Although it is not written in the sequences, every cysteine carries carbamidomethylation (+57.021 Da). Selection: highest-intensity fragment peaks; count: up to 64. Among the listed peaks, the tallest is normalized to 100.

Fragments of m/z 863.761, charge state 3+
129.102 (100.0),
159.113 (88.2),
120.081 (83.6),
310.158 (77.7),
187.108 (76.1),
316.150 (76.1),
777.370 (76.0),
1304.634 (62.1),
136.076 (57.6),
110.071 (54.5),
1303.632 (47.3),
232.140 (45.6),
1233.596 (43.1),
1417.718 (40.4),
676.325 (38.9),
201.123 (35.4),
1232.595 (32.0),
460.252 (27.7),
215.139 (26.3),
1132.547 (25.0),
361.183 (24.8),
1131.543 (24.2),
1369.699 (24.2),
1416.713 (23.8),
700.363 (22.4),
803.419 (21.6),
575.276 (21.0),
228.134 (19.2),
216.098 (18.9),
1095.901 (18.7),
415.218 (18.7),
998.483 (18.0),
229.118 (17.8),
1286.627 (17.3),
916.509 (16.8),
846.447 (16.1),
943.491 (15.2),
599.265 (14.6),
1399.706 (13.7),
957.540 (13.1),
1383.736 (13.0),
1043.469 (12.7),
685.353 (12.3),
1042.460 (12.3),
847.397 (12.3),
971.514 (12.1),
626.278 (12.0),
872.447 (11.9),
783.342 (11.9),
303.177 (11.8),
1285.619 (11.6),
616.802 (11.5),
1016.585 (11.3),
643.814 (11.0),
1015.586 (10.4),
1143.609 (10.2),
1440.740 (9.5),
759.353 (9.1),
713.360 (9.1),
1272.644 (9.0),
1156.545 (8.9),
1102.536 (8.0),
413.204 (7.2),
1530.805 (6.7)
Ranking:
1. SVEVQGETETIIATK(bio)TTDVEGR | 0.90
Molecular formula: C108H181N29O42S
Monoisotopic mass: 2588.2640 Da
Bonds covered: 13 of 21
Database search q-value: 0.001
Source protein: General vesicular transport factor p115 (USO1, O60763)
Residues: 828-849
Taxon: Homo sapiens
Stretches of unproven order: S1-V2, Q5-I11, G21-R22
Marked peaks: 232.140 -> y2, 361.183 -> y3, 460.252 -> y4, 575.276 -> y5, 676.325 -> y6, 777.370 -> y7, 1131.543 -> y8, 1232.595 -> y9, 616.802 -> y9^2+, 1303.632 -> y10, 1416.713 -> y11, 187.108 -> b2, 316.150 -> b3, 415.218 -> b4, 1285.619 -> y10-18, 1042.460 -> b10-18, 1156.545 -> b11-17, 159.113 -> a2, 201.123 -> internal-VE-28, 215.139 -> internal-TI, 228.134 -> internal-VQ, 229.118 -> internal-VE, 1043.469 -> b10-18 isotope, 1132.547 -> y8 isotope, 1233.596 -> y9 isotope, 1286.627 -> y10-18 isotope, 1304.634 -> y10 isotope, 1417.718 -> y11 isotope

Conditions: Sample origin: Homo sapiens. Protein digestion was performed with trypsin. The fragmentation method was HCD.